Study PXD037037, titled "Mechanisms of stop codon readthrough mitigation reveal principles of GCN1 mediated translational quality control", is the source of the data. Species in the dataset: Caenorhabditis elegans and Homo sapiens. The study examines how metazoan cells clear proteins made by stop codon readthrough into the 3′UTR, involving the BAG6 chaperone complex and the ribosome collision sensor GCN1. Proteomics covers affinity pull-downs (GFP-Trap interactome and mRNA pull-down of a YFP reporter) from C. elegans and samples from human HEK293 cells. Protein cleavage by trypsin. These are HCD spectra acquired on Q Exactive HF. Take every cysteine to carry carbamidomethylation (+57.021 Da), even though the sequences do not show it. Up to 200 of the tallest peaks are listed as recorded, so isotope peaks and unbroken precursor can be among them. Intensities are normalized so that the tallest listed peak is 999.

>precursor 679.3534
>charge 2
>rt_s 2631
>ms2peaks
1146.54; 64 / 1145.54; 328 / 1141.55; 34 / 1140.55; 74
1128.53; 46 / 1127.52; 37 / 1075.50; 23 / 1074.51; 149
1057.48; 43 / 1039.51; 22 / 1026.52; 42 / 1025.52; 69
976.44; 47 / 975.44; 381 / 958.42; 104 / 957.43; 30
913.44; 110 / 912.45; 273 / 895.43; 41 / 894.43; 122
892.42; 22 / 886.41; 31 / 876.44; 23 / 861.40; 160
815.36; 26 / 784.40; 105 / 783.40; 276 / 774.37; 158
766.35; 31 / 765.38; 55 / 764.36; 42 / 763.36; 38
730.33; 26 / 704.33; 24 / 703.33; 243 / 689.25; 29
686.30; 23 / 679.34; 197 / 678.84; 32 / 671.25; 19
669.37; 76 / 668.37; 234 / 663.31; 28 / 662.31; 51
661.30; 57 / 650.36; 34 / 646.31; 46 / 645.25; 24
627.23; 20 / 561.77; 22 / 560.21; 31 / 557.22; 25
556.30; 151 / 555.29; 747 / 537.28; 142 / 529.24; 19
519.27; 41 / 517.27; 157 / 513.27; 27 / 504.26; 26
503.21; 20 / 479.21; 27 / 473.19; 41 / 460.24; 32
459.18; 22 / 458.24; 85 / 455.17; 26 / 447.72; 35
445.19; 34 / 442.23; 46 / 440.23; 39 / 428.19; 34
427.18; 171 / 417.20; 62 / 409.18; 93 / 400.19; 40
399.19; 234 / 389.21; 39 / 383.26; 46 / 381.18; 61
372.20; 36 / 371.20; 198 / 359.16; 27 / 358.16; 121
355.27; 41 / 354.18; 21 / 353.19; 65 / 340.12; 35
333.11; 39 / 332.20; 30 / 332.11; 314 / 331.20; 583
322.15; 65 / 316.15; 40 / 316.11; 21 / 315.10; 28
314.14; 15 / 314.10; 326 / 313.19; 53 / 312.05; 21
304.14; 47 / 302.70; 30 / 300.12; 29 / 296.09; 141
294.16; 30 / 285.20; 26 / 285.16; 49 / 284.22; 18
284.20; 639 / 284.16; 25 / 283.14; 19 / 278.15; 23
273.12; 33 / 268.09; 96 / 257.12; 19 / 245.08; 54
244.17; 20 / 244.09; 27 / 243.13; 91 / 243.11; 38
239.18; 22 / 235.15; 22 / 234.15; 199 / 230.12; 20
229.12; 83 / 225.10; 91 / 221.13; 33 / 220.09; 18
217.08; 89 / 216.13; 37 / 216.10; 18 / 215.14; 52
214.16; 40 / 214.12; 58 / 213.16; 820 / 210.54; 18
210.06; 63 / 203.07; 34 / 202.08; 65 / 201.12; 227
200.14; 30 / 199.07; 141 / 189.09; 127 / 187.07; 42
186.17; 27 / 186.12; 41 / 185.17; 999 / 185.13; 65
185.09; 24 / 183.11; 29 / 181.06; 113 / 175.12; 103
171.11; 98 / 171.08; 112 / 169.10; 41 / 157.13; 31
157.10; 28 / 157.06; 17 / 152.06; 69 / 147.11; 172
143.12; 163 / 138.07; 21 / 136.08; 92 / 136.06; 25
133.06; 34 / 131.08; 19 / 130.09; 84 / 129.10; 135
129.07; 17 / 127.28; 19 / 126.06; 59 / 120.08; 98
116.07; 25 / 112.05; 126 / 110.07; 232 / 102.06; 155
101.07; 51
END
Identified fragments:
  147.11 y1 +K
  234.15 y2 +S
  331.20 y3 +P
  460.24 y4 +E
  517.27 y5 +G
  646.31 y6 +E
  703.33 y7 +G
  774.37 y8 +A
  861.40 y9 +S
  975.44 y10 +N
  1074.51 y11 +V
  1145.54 y12 +A
  213.16 b2 +VI
  284.20 b3 +A
  383.26 b4 +V
  129.10 y1-H2O
  130.09 y1-NH3
  216.13 y2-H2O
  313.19 y3-H2O
  442.23 y4-H2O
  686.30 y7-NH3
  957.43 y10-H2O
  958.42 y10-NH3
  479.21 y10-H2O++
  1057.48 y11-NH3
  1128.53 y12-NH3
  185.17 a2
  355.27 a4
  101.07 AG-CO internal
  129.07 AG internal
  143.12 AV-CO internal
  157.10 PS-CO internal
  157.13 IA-CO internal
  171.11 AV internal
  185.09 PS internal
  185.13 IA internal
  186.12 VN-CO internal
  187.07 GE internal
  202.08 NS internal
  214.12 VN internal
  216.10 SAG internal
  244.09 GEG internal
  273.12 NSA internal
  285.16 AVN internal
  314.14 EPS internal
  102.06 immonium E
  186.17 a2 iso1
  214.16 b2 iso1
  235.15 y2 iso1
  285.20 b3 iso1
  332.20 y3 iso1
  704.33 y7 iso1
  976.44 y10 iso1
  1146.54 y12 iso1
Peptide call: VIAVNSAGEGEPSK
How sure: near certain
Modified residues: none; Formula: C57H96N16O22; Theoretical neutral mass: 1356.6885 Da; Precursor error: +2.8 ppm; Share of listed intensity explained: 44%; Bonds covered: 12 of 13; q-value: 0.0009; From protein: Twitchin (unc-22, Q23551); Position in protein: 4811-4824; Protein's organism: Caenorhabditis elegans; Measured neutral mass: 1356.692 Da